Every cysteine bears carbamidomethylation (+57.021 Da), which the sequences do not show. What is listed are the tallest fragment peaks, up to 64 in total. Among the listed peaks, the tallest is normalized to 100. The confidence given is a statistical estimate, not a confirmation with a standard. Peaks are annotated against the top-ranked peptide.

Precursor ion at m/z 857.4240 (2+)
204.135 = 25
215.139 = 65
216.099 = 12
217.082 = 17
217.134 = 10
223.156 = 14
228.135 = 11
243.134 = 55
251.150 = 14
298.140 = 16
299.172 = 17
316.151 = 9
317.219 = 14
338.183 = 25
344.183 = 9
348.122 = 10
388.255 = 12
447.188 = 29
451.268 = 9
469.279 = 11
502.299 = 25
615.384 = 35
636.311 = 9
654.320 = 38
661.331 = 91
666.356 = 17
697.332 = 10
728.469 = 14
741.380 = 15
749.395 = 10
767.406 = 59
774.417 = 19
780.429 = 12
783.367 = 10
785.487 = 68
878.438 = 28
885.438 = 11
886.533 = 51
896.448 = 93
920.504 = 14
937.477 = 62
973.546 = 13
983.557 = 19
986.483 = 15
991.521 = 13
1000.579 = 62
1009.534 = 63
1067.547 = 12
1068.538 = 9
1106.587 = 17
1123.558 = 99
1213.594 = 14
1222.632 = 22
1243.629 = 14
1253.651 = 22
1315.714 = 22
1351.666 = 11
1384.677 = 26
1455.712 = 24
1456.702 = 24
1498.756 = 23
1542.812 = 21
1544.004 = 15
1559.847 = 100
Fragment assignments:
| m/z | ion |
|---|---|
| 338.18 | y2 |
| 661.33 | y5 |
| 774.42 | y6 |
| 937.48 | y7 |
| 1123.56 | y8 |
| 1222.63 | y9 |
| 1351.67 | y10 |
| 216.10 | b3 |
Peptide candidates: {"ASGFEVWYLPPEYR": 0.90}
Elemental formula: C83H112N18O22
Monoisotopic mass: 1712.8199 Da
Error: +7.9 ppm
Explained intensity: 20%
Backbone bonds with an ion: 8 of 13
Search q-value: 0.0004
Measured neutral mass: 1712.833 Da
Order taken from the database: A1-G3, P10-E12, Y13-R14
Probably mixed in: IETSQTVHIPFSDINTGLLNAIGK (3+), giving y2 204.14, b2 243.13, y3 317.22, b3 344.18, y4 388.26, y5 502.30, y6 615.38, y7 728.47, y8 785.49, y9 886.53, b8 896.45, y10 1000.58, b9 1009.53, b10 1106.59, b11 1253.65, b13 1455.71, y15 1559.85

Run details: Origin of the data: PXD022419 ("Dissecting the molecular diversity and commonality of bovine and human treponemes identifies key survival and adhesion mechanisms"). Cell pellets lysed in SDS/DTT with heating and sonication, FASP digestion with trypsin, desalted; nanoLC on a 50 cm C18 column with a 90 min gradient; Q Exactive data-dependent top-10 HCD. Digestion enzyme: trypsin. Instrument of acquisition: Q Exactive.